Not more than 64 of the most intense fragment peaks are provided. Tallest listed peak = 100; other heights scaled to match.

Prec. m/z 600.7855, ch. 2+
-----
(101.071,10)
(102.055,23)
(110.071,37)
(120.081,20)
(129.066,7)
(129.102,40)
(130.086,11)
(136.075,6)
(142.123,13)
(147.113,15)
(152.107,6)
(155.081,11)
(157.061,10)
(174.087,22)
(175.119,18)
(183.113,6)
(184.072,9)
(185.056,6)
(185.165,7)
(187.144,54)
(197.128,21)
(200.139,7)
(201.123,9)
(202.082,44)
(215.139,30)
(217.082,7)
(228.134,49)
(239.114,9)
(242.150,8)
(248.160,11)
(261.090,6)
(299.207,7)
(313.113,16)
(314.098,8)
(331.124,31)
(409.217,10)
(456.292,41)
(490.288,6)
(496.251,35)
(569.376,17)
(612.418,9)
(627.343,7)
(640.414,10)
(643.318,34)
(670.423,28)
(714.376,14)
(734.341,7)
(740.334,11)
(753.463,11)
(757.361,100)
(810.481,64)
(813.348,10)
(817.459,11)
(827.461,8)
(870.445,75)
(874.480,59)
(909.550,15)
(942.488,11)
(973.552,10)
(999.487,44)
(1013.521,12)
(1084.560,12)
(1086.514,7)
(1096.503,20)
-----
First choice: NSEINFSFSR (99%)
Mods: none; Chemical formula: C52H77N15O18; Theoretical neutral mass: 1199.5571 Da; Mass error: -0.5 ppm; Intensity explained: 40%; Bonds covered: 8 of 9; Stretches of unproven order: F8-S9
Labelled peaks:
175.119  y1
409.217  y3
496.251  y4
643.318  y5
757.361  y6
870.445  y7
999.487  y8
1086.514  y9
202.082  b2
331.124  b3
740.334  y6-NH3
184.072  b2-H2O
185.056  b2-NH3
313.113  b3-H2O
314.098  b3-NH3
174.087  a2
102.055  imm E
120.081  imm F

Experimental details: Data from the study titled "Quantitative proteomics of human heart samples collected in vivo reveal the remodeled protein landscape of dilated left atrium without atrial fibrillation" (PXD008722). The sample was sourced from Homo sapiens. Experimental condition: material: right atrium biopsy; clinical group: mitral valve regurgitation; fraction: 3. The digest was prepared with trypsin. Acquired on Q Exactive with HCD.